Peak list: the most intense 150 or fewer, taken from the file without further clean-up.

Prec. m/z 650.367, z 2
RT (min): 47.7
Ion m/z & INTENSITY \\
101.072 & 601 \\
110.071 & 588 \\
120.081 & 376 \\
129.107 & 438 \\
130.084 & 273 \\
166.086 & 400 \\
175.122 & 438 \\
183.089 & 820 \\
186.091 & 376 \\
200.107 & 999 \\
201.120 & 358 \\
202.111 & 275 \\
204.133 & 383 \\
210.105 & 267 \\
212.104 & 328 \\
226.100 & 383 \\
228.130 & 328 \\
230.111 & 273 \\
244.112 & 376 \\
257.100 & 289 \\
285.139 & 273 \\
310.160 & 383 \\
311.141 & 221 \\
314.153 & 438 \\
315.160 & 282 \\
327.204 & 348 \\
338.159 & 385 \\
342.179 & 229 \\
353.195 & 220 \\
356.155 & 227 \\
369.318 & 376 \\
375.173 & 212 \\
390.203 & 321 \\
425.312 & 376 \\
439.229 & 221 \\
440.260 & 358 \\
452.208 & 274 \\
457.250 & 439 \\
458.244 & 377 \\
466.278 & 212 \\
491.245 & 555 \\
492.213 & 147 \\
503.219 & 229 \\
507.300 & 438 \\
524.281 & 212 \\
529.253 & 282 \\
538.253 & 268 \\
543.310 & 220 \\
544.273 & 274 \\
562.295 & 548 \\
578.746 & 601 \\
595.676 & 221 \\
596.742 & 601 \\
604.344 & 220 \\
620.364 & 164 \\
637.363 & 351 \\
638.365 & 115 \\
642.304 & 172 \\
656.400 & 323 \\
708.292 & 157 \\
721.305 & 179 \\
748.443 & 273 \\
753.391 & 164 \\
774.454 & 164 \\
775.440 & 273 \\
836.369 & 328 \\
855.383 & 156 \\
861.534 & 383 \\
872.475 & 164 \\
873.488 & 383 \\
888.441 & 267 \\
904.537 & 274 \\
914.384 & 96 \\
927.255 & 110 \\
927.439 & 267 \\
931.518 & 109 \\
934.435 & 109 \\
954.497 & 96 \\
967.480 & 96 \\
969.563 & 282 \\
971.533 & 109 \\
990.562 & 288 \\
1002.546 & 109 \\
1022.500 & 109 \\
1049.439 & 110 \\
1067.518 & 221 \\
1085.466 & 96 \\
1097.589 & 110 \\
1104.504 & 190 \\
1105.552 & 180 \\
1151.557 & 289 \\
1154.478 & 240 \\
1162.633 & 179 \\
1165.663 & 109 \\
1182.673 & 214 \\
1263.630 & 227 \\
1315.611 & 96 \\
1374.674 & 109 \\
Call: AQNIVLVATGEGK [highly likely, 90%]
Mods: none | Theoretical neutral mass: 1298.7194 Da | Matched intensity: 16% | Taxon: Corynebacterium glutamicum | Residues the ladder does not order: A1-Q2, N3-I4, V5-A8, G10-E11, G12-K13
Ion assignments:
| m/z | ion |
|---|---|
| 204.133 | y2 |
| 390.203 | y4 |
| 491.245 | y5 |
| 873.488 | y9 |
| 200.107 | b2 |
| 130.084 | y1-17 |
| 315.160 | y3-18 |
| 544.273 | y6-18 |
| 969.563 | y10-17 |
| 101.072 | imm. Q |

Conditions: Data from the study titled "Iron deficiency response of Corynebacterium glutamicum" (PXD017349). Species of origin: Corynebacterium glutamicum ATCC 13032. The study examines how the soil bacterium Corynebacterium glutamicum adjusts its proteome to iron limitation during growth in glucose minimal medium. Wild-type cells were grown with regular (36 µM) or low (1 µM) iron in biological triplicates, with technical replicates, and harvested in late exponential phase. They were analysed by shotgun nanoLC-MS/MS and SWATH-MS quantification. Sample conditions: strain: ATCC 13032; genotype: wild type; material: cells; medium: glucose minimal medium; time: late exponential phase; treatment: regular iron; dose: 36 µM iron. Proteins were proteolysed with trypsin. Recorded on TripleTOF 6600.